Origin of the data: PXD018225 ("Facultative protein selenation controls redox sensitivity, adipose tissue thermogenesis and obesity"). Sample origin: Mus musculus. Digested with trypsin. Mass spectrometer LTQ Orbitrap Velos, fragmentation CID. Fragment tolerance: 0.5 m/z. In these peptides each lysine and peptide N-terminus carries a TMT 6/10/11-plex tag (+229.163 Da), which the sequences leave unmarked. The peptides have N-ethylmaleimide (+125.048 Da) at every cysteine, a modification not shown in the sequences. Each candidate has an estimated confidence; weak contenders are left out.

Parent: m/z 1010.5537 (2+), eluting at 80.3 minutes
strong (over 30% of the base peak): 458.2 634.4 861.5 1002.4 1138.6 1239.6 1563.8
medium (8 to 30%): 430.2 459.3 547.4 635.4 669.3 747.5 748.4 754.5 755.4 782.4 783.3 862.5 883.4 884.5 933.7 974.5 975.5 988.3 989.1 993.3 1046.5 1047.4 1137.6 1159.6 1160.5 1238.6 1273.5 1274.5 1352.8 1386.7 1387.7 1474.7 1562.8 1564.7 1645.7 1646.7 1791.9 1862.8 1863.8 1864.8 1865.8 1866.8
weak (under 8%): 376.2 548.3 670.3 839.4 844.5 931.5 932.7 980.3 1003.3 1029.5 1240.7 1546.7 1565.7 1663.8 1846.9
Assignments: 1002.4 p-NH3²⁺ | 861.5 y6 | 634.4 y4 | 458.2 b1 | 974.5 y7 | 1562.8 y12 | 1238.6 y9 | 1137.6 y8 | 782.4 b4 | 883.4 b5 | 862.5 y6 isotope | 430.2 a1 | 747.5 y5 | 1159.6 b7 | 1386.7 b9 | 547.4 y3 | 1046.5 b6 | 1273.5 b8 | 669.3 b3 | 635.4 y4 isotope | 783.3 b4 isotope | 459.3 b1 isotope | 754.5 a4 | 748.4 y5 isotope | 844.5 y6-NH3 | 376.2 y1 | 670.3 b3 isotope | 548.3 y3 isotope | 1029.5 b6-NH3
Call: CPNLTYLNLSGNK [confident, 99%]
Modifications: only the fixed ones; Calculated mass: 2019.0865 Da; Mass error: +3.1 ppm; Explained intensity: 47%; Bond coverage: 10 of 12; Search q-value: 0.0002; Order not shown by the fragments: P2-N3, G11-N12